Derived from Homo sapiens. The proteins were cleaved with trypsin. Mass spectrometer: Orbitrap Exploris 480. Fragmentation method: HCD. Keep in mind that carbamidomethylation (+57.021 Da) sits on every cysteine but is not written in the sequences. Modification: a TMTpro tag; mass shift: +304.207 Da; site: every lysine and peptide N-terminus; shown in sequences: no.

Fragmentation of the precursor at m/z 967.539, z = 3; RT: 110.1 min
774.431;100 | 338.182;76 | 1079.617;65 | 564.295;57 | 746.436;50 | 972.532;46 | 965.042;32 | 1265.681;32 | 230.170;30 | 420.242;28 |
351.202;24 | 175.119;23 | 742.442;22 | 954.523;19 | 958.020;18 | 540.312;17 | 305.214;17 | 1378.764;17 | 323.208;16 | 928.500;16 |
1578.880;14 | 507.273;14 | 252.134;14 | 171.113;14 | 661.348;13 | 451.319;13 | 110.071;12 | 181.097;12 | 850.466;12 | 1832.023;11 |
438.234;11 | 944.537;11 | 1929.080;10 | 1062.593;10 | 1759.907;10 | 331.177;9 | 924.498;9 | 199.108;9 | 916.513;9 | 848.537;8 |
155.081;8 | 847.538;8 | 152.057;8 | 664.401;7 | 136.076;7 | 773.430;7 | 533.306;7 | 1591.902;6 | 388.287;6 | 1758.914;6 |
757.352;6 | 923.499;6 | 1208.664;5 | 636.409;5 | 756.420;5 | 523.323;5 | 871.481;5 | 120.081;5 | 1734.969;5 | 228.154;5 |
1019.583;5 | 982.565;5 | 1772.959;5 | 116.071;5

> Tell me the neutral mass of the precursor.
2899.595 Da = 3 × (m/z − 1.00728).

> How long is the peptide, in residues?
22 residues in total.

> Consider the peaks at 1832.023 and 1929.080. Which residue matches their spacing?
The gap comes to 97.057. The residue that fits is proline (P), residue mass 97.053.

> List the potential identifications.
DSGPLPTPPGVSLLGEPPKDYR
ID confidence: 0.99

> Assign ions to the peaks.
774.431 -> b5, 338.182 -> y2, 1079.617 -> y6, 564.295 -> b3, 746.436 -> a5, 972.532 -> b7, 965.042 -> y15 2+, 1265.681 -> y8, 420.242 -> b1, 351.202 -> internal-PPGV, 175.119 -> y1, 742.442 -> internal-PPKD, 954.523 -> b7-H2O, 540.312 -> y6 2+, 305.214 -> tag ion, 1378.764 -> y9, 1578.880 -> y11, 507.273 -> b2, 252.134 -> internal-PPG, 171.113 -> internal-LG, 661.348 -> b4, 181.097 -> internal-PT-H2O, 1832.023 -> y14, 438.234 -> internal-PPGVS, 944.537 -> a7, 1929.080 -> y15, 1062.593 -> y6-NH3, 199.108 -> internal-PT, 916.513 -> y14 2+, 155.081 -> internal-GP, 136.076 -> immonium Y, 1208.664 -> y7, 756.420 -> b5-H2O, 871.481 -> b6, 1734.969 -> y13, 982.565 -> y5

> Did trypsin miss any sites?
1; cleavage was missed after K19.